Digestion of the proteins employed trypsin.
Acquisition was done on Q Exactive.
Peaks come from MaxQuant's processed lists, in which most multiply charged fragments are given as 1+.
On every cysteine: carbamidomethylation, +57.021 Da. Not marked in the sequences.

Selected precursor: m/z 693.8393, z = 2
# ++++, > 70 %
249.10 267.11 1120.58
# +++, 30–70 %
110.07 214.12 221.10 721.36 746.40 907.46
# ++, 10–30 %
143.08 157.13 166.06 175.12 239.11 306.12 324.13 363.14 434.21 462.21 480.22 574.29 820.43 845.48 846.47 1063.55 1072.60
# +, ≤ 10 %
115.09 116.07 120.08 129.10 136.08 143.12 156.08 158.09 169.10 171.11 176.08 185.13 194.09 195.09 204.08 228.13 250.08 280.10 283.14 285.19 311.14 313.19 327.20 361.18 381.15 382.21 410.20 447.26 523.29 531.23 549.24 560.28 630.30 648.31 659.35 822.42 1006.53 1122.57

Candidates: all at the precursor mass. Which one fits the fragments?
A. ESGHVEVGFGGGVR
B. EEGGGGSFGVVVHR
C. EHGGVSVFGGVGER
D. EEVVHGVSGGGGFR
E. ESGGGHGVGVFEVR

C, EHGGVSVFGGVGER.

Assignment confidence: 99%
Interpreted peaks: 110.07 [immonium H], 120.08 [immonium F], 158.09 [y1-NH3], 175.12 [y1], 195.09 [int(HG)], 214.12 [int(GGV)], 239.11 [a2], 249.10 [b2-H2O], 267.11 [b2], 306.12 [b3-H2O], 324.13 [b3], 361.18 [y3], 363.14 [b4-H2O], 381.15 [b4], 462.21 [b5-H2O], 480.22 [b5], 549.24 [b6-H2O], 574.29 [y6], 648.31 [b7-H2O], 721.36 [y7], 820.43 [y8], 907.46 [y9], 1006.53 [y10], 1063.55 [y11], 1120.58 [y12]